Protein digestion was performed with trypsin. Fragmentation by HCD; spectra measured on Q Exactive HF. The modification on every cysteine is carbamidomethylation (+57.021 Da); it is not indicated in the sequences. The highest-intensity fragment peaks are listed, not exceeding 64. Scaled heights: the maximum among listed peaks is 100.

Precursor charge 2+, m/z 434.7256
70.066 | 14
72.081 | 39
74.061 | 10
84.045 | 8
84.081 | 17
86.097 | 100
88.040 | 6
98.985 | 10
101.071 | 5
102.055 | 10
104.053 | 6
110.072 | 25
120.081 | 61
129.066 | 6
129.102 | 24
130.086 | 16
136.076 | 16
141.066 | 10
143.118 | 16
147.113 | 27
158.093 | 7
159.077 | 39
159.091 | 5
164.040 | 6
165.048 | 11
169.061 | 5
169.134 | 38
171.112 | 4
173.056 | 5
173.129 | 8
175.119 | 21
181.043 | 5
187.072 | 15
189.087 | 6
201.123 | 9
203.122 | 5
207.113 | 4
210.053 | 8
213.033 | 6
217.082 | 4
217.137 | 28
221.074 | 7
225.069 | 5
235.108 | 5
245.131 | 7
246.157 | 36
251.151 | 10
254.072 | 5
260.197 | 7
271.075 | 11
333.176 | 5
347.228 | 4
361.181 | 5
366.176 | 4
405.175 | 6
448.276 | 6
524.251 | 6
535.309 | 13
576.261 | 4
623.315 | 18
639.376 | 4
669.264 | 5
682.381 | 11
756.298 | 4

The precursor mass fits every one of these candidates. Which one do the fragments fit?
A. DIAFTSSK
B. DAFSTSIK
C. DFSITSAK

DAFSTSIK, labeled B.

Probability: 99%
Assigned peaks: 86.097 = imm(L/I), 120.081 = imm(F), 159.077 = a2+, 147.113 = y1+, 129.102 = y1-H2O+, 84.081 = imm(K-NH3), 130.086 = y1-NH3+, 187.072 = b2+, 535.309 = y5+, 682.381 = y6+, 74.061 = imm(T), 260.197 = y2+, 88.040 = a1+, 448.276 = y4+, 333.176 = y6-NH3++, 169.061 = b2-H2O+, 347.228 = y3+